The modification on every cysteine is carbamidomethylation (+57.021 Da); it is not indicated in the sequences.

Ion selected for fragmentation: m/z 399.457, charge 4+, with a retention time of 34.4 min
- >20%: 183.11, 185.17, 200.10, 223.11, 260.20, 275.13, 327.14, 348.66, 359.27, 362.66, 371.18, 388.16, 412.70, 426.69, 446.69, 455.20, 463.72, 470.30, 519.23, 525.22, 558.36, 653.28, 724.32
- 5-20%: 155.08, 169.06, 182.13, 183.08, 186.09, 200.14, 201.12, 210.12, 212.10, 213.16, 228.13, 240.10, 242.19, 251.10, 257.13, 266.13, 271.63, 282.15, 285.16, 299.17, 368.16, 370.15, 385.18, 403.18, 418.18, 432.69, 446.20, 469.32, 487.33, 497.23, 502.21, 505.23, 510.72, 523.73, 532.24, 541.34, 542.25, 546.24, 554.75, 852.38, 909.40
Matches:
  SYHHQAQGQAQVLK | confident
Mods: none
Formula: C69H107N23O21
Intensity explained: 75%
Precursor neutral mass: 1593.799 Da
Peak identities:
internal-VL-CO 185.17
internal-QG 186.09
internal-QA 200.10
internal-QV-CO 200.14
internal-VL 213.16
a2 223.11
internal-QV 228.13
y2-H2O 242.19
b2 251.10
internal-AQG 257.13
y2 260.20
internal-HQ 266.13
internal-HH 275.13
internal-AQV 299.17
b5 2+ 327.14
y3 359.27
b6 2+ 362.66
b3-H2O 370.15
b3 388.16
internal-HHQ 403.18
b7-NH3 2+ 418.18
b7 2+ 426.69
b8-H2O 2+ 446.20
b8-NH3 2+ 446.69
b8 2+ 455.20
y4-H2O 469.32
y4-NH3 470.30
y4 487.33
a4 497.23
b9-NH3 2+ 510.72
b9 2+ 519.23
b4 525.22
y5-NH3 541.34
b10-NH3 2+ 546.24
b10 2+ 554.75
y5 558.36
b5 653.28
b6 724.32
b7 852.38
b8 909.40

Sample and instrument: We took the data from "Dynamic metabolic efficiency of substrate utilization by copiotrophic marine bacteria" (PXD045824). The study's record names Alteromonas macleodii and Ruegeria pomeroyi DSS-3. Protease for the digest: trypsin. The mass spectrometer used for acquisition was Orbitrap Fusion.